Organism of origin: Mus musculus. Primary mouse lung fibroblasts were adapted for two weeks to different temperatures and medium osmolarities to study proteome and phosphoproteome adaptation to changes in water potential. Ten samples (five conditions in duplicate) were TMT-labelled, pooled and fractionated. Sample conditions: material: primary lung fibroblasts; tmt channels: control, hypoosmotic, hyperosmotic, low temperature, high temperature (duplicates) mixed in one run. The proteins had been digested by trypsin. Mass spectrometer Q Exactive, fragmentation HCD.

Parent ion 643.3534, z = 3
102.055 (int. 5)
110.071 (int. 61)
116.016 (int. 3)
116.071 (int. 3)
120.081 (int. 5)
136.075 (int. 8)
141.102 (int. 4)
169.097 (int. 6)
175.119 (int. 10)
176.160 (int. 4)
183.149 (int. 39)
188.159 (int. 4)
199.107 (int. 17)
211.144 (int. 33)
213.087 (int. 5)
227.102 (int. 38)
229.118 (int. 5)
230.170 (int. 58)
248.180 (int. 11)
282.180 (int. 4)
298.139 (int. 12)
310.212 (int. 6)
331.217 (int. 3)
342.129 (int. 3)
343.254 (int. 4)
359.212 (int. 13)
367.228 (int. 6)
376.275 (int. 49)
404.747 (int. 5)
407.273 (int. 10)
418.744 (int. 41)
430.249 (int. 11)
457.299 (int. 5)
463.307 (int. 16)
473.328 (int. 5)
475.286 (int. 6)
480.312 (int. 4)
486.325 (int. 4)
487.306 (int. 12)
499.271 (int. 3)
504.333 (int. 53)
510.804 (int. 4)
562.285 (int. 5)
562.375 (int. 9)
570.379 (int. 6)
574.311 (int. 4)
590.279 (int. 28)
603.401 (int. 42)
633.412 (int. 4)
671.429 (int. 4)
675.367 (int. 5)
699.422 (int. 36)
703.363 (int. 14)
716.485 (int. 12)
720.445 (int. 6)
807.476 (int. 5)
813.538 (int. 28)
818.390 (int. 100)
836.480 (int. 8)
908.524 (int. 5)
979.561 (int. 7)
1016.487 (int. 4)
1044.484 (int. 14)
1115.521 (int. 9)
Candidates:
* [TMT6plex]-EAC[Carbamidomethyl]LDPEAPLVQK[TMT6plex] | 99%
Mods: a TMT 6/10/11-plex tag on the N-terminus, carbamidomethylation on C3 and a TMT 6/10/11-plex tag on K13 | Molecular formula: C79[13C]8H144N18[15N]2O26S | Calculated mass: 1927.0490 Da | Mass error: -5.5 ppm | Share of listed intensity explained: 68% | Protein: Growth-regulated alpha protein (Cxcl1, P12850) | Residues: 73-85 | Taxon: Mus musculus | Neutral mass: 1927.038 Da | Residues whose order the peaks leave open: P6-E7
Annotation:
102.055 (int. 5) immonium E
110.071 (int. 61) ?
116.016 (int. 3) ?
116.071 (int. 3) ?
120.081 (int. 5) ?
136.075 (int. 8) ?
141.102 (int. 4) int(AP-CO)
169.097 (int. 6) int(AP)
175.119 (int. 10) ?
176.160 (int. 4) ?
183.149 (int. 39) int(PL-CO)
188.159 (int. 4) ?
199.107 (int. 17) int(PE-CO)
211.144 (int. 33) int(PL)
213.087 (int. 5) int(DP)
227.102 (int. 38) int(PE)
229.118 (int. 5) int(LD)
230.170 (int. 58) cleaved tag
248.180 (int. 11) ?
282.180 (int. 4) int(APL)
298.139 (int. 12) int(PEA)
310.212 (int. 6) int(PLV)
331.217 (int. 3) a1+
342.129 (int. 3) int(DPE)
343.254 (int. 4) ?
359.212 (int. 13) b1+
367.228 (int. 6) ?
376.275 (int. 49) y1+
404.747 (int. 5) ?
407.273 (int. 10) y5++
418.744 (int. 41) ?
430.249 (int. 11) b2+
457.299 (int. 5) ?
463.307 (int. 16) ?
473.328 (int. 5) ?
475.286 (int. 6) ?
480.312 (int. 4) ?
486.325 (int. 4) y2-H2O+
487.306 (int. 12) y2-NH3+
499.271 (int. 3) ?
504.333 (int. 53) y2+
510.804 (int. 4) ?
562.285 (int. 5) a3+
562.375 (int. 9) ?
570.379 (int. 6) ?
574.311 (int. 4) ?
590.279 (int. 28) b3+
603.401 (int. 42) y3+
633.412 (int. 4) ?
671.429 (int. 4) ?
675.367 (int. 5) a4+
699.422 (int. 36) ?
703.363 (int. 14) b4+
716.485 (int. 12) y4+
720.445 (int. 6) ?
807.476 (int. 5) ?
813.538 (int. 28) y5+
818.390 (int. 100) b5+
836.480 (int. 8) ?
908.524 (int. 5) ?
979.561 (int. 7) ?
1016.487 (int. 4) a7+
1044.484 (int. 14) b7+
1115.521 (int. 9) b8+